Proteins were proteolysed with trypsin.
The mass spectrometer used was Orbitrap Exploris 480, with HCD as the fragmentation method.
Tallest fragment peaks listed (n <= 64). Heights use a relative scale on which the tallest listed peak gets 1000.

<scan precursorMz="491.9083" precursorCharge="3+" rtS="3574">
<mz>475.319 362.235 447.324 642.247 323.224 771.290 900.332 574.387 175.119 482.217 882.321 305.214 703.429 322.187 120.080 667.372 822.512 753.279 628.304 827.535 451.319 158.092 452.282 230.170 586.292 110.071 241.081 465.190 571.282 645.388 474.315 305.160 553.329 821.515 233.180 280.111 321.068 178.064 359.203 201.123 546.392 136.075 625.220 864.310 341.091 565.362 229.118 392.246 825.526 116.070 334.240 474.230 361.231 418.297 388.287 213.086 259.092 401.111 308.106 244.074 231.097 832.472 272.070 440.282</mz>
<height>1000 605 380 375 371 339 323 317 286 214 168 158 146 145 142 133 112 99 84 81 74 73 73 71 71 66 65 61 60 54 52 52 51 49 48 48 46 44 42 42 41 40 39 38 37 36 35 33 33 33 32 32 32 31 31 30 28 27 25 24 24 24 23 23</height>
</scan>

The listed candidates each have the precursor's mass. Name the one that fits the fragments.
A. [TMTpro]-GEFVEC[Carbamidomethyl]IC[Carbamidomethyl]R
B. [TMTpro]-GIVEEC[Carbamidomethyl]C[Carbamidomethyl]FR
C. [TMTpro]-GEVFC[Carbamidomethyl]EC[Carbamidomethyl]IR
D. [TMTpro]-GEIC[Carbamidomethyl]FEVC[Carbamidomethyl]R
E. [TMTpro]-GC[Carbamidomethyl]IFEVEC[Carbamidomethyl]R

B, which is [TMTpro]-GIVEEC[Carbamidomethyl]C[Carbamidomethyl]FR. Matching the b and y ions to the spectrum gives 2 for A, 11 for B, 2 for C, 2 for D and 2 for E.

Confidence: 0.99
Peak identities: 120.08 -> imm(F), 158.09 -> y1-NH3, 175.12 -> y1, 201.12 -> int VE-CO, 229.12 -> int VE, 231.10 -> int EE-CO, 241.08 -> int EE-H2O, 259.09 -> int EE, 280.11 -> int C[Carbamidomethyl]F-CO, 305.16 -> y2-NH3, 305.21 -> intact tag, 308.11 -> int C[Carbamidomethyl]F, 321.07 -> int C[Carbamidomethyl]C[Carbamidomethyl], 322.19 -> y2, 334.24 -> a1, 362.24 -> b1, 447.32 -> a2, 465.19 -> y3-NH3, 475.32 -> b2, 482.22 -> y3, 546.39 -> a3, 574.39 -> b3, 625.22 -> y4-NH3, 642.25 -> y4, 703.43 -> b4, 753.28 -> y5-H2O, 771.29 -> y5, 832.47 -> b5, 882.32 -> y6-H2O, 900.33 -> y6